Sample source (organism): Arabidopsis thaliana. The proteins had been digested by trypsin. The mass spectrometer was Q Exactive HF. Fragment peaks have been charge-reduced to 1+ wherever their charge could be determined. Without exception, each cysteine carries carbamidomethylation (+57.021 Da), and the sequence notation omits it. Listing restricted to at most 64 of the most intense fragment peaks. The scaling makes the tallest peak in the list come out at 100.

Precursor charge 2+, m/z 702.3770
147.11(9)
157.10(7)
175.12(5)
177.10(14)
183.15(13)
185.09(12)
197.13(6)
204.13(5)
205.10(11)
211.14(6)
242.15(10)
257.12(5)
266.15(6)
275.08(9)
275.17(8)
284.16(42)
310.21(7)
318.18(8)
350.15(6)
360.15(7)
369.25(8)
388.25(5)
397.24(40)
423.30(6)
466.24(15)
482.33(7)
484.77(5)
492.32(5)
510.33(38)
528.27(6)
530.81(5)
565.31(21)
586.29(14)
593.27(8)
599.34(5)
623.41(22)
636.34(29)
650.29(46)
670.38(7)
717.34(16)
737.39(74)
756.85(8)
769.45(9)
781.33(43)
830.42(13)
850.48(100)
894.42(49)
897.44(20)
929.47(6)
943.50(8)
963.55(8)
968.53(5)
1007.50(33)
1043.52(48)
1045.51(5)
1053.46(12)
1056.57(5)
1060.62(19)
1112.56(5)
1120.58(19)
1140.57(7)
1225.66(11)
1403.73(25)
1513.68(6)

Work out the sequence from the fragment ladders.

The precursor is at m/z 702.3770, its charge is 2+, and its neutral mass is 1402.739 Da.

The y series goes from the C-terminus, and its starting value is water plus a proton (19.018):
y1 147.11: +128.09 = K
y2 204.13: +57.02 = G
y3 275.17: +71.04 = A
y(n) 593.27: +318.10 = a gap of unknown composition
y(n) 650.29: +57.02 = G
y(n) 781.33: +131.04 = M
y(n) 894.42: +113.09 = L/I
y(n) 1007.50: +113.08 = L/I
y(n) 1120.58: +113.08 = L/I
Remainder from the last y ion to MH+: 283.17 = a gap of unknown composition

Series: b; read from: N-terminus; start: a proton (1.007):
b2 185.09: +184.08 = tentatively P + S, order unknown
b3 284.16: +99.07 = V
b4 397.24: +113.08 = L/I
b5 510.33: +113.09 = L/I
b6 623.41: +113.08 = L/I

Result: <184.08>VLLLMG<318.10>AGK, incomplete where a mass is shown. L = Leu or Ile.

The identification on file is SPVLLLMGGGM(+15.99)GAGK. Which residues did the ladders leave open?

184.08: SP, 184.085 by calculation
318.10: GGM(+15.99)G, 318.100 by calculation
Calculated mass 1402.731 Da; observed 1402.739 Da.

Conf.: 0.90
Fragment matches: 850.48: b9-H2O+, 894.42: y10+, 650.29: y8+, 781.33: y9+, 284.16: b3+, 397.24: b4+, 510.33: b5+, 1007.50: y11+, 1403.73: prec+, 623.41: b6+, 1120.58: y12+, 717.34: y9-CH4SO+, 586.29: y8-CH4SO+, 830.42: y10-CH4SO+, 185.09: b2+, 147.11: y1+, 275.17: y3+, 593.27: y7+, 369.25: a4+, 943.50: y11-CH4SO+, 310.21: int PVL, 157.10: a2+, 482.33: a5+, 197.13: int PV, 423.30: int PVLL, 266.15: b3-H2O+, 492.32: b5-H2O+, 204.13: y2+